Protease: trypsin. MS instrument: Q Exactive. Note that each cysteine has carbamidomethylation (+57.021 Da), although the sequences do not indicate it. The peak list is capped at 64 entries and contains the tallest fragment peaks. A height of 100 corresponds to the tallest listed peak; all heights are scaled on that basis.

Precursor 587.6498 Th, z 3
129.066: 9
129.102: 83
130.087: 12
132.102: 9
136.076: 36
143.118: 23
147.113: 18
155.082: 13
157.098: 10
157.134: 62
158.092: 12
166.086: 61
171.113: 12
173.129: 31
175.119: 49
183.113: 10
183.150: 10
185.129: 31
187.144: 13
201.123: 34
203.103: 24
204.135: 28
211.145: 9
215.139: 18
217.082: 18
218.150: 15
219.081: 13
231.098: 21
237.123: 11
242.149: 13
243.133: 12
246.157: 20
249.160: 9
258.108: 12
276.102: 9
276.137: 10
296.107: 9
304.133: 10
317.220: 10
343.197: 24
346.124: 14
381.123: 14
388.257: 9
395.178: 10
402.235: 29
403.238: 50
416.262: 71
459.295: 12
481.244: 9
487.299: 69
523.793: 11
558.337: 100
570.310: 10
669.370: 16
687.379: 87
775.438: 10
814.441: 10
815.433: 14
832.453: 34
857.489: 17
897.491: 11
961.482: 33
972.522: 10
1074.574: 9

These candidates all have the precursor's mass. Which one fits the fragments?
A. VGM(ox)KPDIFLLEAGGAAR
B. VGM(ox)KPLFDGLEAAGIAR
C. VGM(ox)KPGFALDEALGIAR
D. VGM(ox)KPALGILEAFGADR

VGM(ox)KPLFDGLEAAGIAR, option B.

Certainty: 99%
Marked peaks: 175.119 is y1, 246.157 is y2, 416.262 is y4, 487.299 is y5, 558.337 is y6, 687.379 is y7, 857.489 is y9, 157.098 is b2, 304.133 is b3, 961.482 is b9, 481.244 is b9++, 1074.574 is b10, 158.092 is y1-NH3, 669.370 is y7-H2O, 129.102 is a2, 276.137 is a3, 129.066 is internal AG, 143.118 is internal GL-CO, 157.134 is internal IA-CO, 171.113 is internal GL, 183.150 is internal PL-CO, 185.129 is internal IA, 211.145 is internal PL, 215.139 is internal LE-CO, 242.149 is internal AGI, 243.133 is internal LE